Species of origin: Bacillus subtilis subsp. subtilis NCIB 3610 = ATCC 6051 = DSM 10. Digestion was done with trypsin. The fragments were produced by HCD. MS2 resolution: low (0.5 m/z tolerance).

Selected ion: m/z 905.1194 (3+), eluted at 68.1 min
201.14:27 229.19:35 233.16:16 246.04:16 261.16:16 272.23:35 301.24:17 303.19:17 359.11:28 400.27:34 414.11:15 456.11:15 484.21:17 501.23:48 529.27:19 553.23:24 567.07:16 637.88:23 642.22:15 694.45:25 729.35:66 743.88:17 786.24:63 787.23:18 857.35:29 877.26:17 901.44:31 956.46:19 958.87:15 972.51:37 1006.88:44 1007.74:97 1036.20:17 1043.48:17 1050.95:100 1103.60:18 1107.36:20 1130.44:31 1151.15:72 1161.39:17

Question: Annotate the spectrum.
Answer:
272.23 → y2
400.27 → y3
529.27 → y4
642.22 → y5
729.35 → y6
857.35 → y7
956.46 → y8
1103.60 → y9
877.26 → y14++
958.87 → y15++
1006.88 → y16++
1050.95 → y17++
229.19 → b2
414.11 → b4
501.23 → b5
484.21 → b5-NH3
201.14 → a2
1107.36 → y18++ or b10-NH3

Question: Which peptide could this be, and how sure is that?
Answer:
1. LDGQSLSPYYELEDFVQSLEKPR [confident, 99%]